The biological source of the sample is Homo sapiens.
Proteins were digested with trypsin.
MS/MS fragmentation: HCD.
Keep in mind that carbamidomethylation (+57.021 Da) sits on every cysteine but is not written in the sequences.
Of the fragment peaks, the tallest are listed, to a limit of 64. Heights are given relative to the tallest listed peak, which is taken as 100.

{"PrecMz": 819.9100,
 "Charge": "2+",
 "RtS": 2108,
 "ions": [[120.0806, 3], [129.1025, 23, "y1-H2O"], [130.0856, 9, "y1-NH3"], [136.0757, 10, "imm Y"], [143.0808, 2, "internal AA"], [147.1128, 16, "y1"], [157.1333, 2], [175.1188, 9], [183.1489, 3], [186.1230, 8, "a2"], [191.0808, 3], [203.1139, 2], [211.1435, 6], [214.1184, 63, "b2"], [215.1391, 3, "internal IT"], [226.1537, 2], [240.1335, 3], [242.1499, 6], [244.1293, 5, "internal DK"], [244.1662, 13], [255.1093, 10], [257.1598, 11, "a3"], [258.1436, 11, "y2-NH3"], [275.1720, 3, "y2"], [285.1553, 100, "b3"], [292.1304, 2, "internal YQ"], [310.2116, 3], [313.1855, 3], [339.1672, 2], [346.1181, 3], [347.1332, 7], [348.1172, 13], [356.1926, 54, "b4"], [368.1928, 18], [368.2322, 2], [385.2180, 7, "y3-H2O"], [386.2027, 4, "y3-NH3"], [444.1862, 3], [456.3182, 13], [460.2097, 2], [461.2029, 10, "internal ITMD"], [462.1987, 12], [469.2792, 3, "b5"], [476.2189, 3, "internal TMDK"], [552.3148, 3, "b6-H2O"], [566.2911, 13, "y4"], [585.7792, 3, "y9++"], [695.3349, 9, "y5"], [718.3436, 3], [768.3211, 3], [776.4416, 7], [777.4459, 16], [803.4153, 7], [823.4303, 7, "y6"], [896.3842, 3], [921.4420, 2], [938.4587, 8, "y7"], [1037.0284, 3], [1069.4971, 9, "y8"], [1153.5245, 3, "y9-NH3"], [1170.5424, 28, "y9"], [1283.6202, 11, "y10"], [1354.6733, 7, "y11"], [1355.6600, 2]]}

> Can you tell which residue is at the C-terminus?
Residue: lysine (K).

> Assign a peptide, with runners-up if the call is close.
[+43.0058]-GLAAITMDKEYQQK
ID confidence: 99%
Also possible: none

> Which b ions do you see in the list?
b2, b3, b4 and b5.